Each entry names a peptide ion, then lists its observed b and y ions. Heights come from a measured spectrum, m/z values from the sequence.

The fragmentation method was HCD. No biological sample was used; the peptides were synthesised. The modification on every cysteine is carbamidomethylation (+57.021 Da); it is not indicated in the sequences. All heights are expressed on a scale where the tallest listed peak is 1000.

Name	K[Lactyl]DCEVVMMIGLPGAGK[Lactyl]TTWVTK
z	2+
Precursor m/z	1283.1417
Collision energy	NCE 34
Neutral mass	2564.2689
M/Z	abundance	assignment
147.113	29	y(1)
248.160	84	y(2)
316.150	227	b(2)
347.229	81	y(3)
533.308	98	y(4)
634.356	104	y(5)
735.404	133	y(6)
935.520	44	y(7)
992.541	103	y(8)
1063.578	45	y(9)
1120.600	26	y(10)
1217.652	1000	y(11)
1330.737	70	y(12)
1387.758	332	y(13)
1500.842	124	y(14)
1631.883	80	y(15)
1762.923	66	y(16)
$$$$

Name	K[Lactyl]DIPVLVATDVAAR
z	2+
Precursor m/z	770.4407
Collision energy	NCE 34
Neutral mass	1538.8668
M/Z	abundance	assignment
175.119	52	y(1)
246.156	11	y(2)
316.150	486	b(2)
317.193	22	y(3)
416.262	99	y(4)
429.234	309	b(3)
526.287	16	b(4)
531.289	24	y(5)
556.327	28	y(11)++
612.869	13	y(12)++
625.356	34	b(5)
632.336	60	y(6)
703.373	210	y(7)
738.440	8	b(6)
802.442	204	y(8)
837.508	6	b(7)
915.526	230	y(9)
1014.594	83	y(10)
1111.647	1000	y(11)
1224.731	51	y(12)
1339.758	32	y(13)
$$$$

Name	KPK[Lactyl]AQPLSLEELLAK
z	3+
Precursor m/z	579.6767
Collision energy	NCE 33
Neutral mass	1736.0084
M/Z	abundance	assignment
147.113	107	y(1)
218.150	90	y(2)
226.155	40	b(2)
249.158	35	b(4)++
313.187	224	b(5)++
331.234	121	y(3)
361.713	122	b(6)++
426.271	53	b(3)
444.318	66	y(4)
461.771	51	b(8)++
497.308	129	b(4)
556.832	36	y(10)++
573.361	94	y(5)
625.367	1000	b(5)
702.403	238	y(6)
815.487	127	y(7)
835.504	74	b(7)
902.519	604	y(8)
922.536	46	b(8)
1015.603	53	y(9)
1035.620	18	b(9)
1112.656	24	y(10)
$$$$

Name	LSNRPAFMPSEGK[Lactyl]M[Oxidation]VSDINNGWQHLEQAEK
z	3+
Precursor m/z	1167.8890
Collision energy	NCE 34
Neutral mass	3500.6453
M/Z	abundance	assignment
147.113	150	y(1)
471.267	144	b(4)
604.294	163	y(5)
786.426	180	b(7)
854.437	207	y(7)
917.466	379	b(8)
1168.575	1000	y(9)
1225.596	207	y(10)
1230.594	208	b(11)
1339.639	119	y(11)
1453.682	186	y(12)
$$$$

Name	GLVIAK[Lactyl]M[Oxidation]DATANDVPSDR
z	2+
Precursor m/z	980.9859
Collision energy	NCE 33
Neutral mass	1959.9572
M/Z	abundance	assignment
171.113	147	b(2)
175.119	478	y(1)
270.181	381	b(3)
290.146	24	y(2)
377.178	25	y(3)
383.265	61	b(4)
454.302	51	b(5)
474.231	1000	y(4)
494.263	437	b(9)++
573.299	331	y(5)
654.419	60	b(6)
688.326	51	y(6)
802.369	101	y(7)
873.406	148	y(8)
974.454	125	y(9)
1045.491	152	y(10)
1160.518	195	y(11)
1307.553	132	y(12)
1507.669	69	y(13)
1578.706	101	y(14)
$$$$

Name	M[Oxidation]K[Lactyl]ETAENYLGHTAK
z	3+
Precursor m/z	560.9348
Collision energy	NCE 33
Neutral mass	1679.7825
M/Z	abundance	assignment
147.113	127	y(1)
218.150	82	y(2)
228.632	26	y(4)++
239.104	2	b(3)++
257.143	40	y(5)++
289.628	3	b(4)++
313.685	86	y(6)++
319.198	233	y(3)
325.147	12	b(5)++
348.159	292	b(2)
389.668	20	b(6)++
395.216	60	y(7)++
446.689	4	b(7)++
452.238	30	y(8)++
456.257	126	y(4)
477.201	234	b(3)
513.278	1000	y(5)
516.759	26	y(9)++
528.221	10	b(8)++
552.278	39	y(10)++
578.249	215	b(4)
602.801	58	y(11)++
613.274	15	b(10)++
626.362	690	y(6)
649.286	199	b(5)
667.323	26	y(12)++
681.803	6	b(11)++
732.327	9	b(12)++
767.381	7	y(13)++
778.329	211	b(6)
789.425	261	y(7)
892.372	229	b(7)
903.468	173	y(8)
1032.511	68	y(9)
1055.435	56	b(8)
1103.548	32	y(10)
1204.596	16	y(11)
1225.541	3	b(10)
1333.638	4	y(12)
$$$$

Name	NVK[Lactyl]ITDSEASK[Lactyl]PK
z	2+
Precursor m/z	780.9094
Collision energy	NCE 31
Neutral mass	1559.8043
M/Z	abundance	assignment
147.113	55	y(1)
214.119	224	b(2)
244.166	442	y(2)
414.235	1000	b(3)
415.716	4	b(7)++
444.282	145	y(3)
527.319	76	b(4)
531.314	119	y(4)
602.351	92	y(5)
628.366	8	b(5)
674.354	89	y(11)++
707.857	4	b(12)++
731.393	39	y(6)
818.425	171	y(7)
830.425	18	b(7)
933.452	182	y(8)
1030.505	8	b(9)
1034.500	751	y(9)
1117.537	6	b(10)
1147.584	477	y(10)
1347.700	288	y(11)
$$$$

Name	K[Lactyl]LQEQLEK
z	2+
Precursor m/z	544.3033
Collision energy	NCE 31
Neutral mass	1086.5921
M/Z	abundance	assignment
147.113	647	y(1)
259.153	86	y(4)++
276.155	176	y(2)
314.207	318	b(2)
350.187	3	b(5)++
387.703	4	y(6)++
389.239	181	y(3)
406.729	3	b(6)++
442.266	203	b(3)
444.245	25	y(7)++
517.298	182	y(4)
571.309	83	b(4)
646.341	328	y(5)
699.367	91	b(5)
774.399	1000	y(6)
812.451	49	b(6)
887.483	524	y(7)
941.494	15	b(7)
$$$$

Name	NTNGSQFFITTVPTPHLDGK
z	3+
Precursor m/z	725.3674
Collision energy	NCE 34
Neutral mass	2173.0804
M/Z	abundance	assignment
147.113	88	y(1)
204.134	78	y(2)
216.098	244	b(2)
319.161	46	y(3)
330.141	19	b(3)
333.682	57	y(6)++
387.162	52	b(4)
432.245	101	y(4)
432.732	110	y(8)++
569.304	107	y(5)
602.253	37	b(6)
666.357	766	y(6)
749.321	115	b(7)
767.405	64	y(7)
864.457	1000	y(8)
896.390	73	b(8)
963.526	105	y(9)
1009.474	46	b(9)
1064.573	115	y(10)
1165.621	193	y(11)
1278.705	51	y(12)
1425.774	34	y(13)
$$$$